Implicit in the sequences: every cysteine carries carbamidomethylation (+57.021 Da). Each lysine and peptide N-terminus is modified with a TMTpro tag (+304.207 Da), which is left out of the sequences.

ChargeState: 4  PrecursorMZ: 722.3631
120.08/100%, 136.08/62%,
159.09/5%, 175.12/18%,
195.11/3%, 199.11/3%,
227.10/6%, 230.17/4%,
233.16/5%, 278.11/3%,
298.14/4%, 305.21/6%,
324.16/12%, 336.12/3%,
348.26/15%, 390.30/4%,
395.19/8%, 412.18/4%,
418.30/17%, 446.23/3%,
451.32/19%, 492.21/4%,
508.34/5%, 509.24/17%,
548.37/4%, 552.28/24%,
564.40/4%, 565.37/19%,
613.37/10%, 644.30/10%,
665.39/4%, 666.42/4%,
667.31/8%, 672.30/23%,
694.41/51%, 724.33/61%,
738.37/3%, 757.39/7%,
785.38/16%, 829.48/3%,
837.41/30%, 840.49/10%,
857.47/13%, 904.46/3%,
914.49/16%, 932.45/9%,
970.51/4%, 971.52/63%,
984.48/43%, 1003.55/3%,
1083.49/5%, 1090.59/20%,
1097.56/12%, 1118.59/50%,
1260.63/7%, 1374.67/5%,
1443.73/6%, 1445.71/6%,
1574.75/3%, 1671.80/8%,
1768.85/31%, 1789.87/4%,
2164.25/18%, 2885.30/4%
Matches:
#1 LFEYGGFPPEANYLFLGDYVDR | confident
Theoretical neutral mass: 2885.4237 Da
Mass error: -0.1 ppm
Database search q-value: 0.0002
Precursor neutral mass: 2885.423 Da
Assigned peaks:
Imm-F	120.08
b6	971.52
Imm-Y	136.08
y6	724.33
b3	694.41
b7	1118.59
y8	984.48
y15	1768.85
y7	837.41
y4	552.28
int(PPEANY)	672.30
a7	1090.59
b2	565.37
y1	175.12
b1	418.30
int(PPEAN)	509.24
b5	914.49
b4	857.47
y9	1097.56
int(PPE)	324.16
y5	667.31
int(PPEA)	395.19
y14	1671.80
y10	1260.63
cleaved tag	305.21
y12	1445.71
int(PE)	227.10
p++	1443.73
y11	1374.67
int(PEA)	298.14
int(PEAN)	412.18
b13	1789.87
a3	666.42
a1	390.30
int(NY)	278.11
y3++	195.11
a4	829.48
int(GDY)	336.12
y13	1574.75
int(PE-CO)	199.11

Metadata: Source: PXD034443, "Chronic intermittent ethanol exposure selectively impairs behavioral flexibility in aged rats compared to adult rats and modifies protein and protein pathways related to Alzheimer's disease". Origin (species): Rattus norvegicus. The sample: material: hippocampus; time: aged (70 weeks old at start); tmt mix: ethanol gavage and water gavage rats; fraction: 6. Digestion enzyme: trypsin. The data come from Q Exactive HF.